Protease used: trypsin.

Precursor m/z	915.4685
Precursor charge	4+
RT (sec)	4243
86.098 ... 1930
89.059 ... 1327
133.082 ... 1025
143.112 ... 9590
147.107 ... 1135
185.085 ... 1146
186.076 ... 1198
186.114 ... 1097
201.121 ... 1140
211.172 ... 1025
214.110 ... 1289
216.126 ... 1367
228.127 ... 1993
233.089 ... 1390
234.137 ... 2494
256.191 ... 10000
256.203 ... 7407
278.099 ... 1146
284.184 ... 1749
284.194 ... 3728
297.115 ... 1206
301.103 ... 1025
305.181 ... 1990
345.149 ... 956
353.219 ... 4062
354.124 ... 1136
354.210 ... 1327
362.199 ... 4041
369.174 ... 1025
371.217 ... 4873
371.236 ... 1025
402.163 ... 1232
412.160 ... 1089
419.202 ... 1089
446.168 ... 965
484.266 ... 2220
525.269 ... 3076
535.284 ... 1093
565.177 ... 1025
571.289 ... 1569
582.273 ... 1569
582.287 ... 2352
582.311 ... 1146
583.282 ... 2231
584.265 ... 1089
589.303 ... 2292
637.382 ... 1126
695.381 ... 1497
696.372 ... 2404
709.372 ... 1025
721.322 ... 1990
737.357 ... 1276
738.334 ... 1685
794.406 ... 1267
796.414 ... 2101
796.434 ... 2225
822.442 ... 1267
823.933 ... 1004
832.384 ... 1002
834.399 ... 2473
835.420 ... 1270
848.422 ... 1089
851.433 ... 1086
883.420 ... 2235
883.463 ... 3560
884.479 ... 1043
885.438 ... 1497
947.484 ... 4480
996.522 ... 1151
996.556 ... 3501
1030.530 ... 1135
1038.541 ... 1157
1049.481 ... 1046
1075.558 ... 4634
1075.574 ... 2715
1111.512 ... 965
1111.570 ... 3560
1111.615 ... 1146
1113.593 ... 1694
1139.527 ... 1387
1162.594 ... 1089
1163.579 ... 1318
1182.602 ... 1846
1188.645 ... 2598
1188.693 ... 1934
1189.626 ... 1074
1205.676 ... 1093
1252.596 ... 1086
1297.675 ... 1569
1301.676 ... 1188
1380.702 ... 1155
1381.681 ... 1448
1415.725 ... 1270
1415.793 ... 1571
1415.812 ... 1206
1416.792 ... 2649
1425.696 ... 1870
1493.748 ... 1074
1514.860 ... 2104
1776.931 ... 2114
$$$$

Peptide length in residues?
Its length is 35 residues.

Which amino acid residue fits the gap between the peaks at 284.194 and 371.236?
For a gap of 87.042, the match is serine (S), with residue mass 87.032.

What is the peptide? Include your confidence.
[+57.0215]-IISMSPPSSGGTHLIQILNVMENADLSTLGYGASK (confidence 85%)

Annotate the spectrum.
86.10: imm(L/I) | 256.20: a2+ | 284.19: b2+ | 305.18: y3+ | 353.22: b3-H2O+ | 362.20: y4+ | 371.24: b3+ | 446.17: MENA internal | 484.27: b4-H2O+ | 525.27: y5+ | 571.29: b5-H2O+ | 582.29: y6+ | 583.28: y12-NH3++ | 589.30: b5+ | 695.38: y7+ | 796.41: y8+ | 883.46: y9+ | 885.44: y17++ | 996.52: y10+ | 1111.57: y11+ | 1163.58: y34+++ | 1182.60: y12+ | 1425.70: y14+ | 1776.93: b17+

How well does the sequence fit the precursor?
The theoretical value, m/z 915.4668, yields a relative error of +1.8 ppm.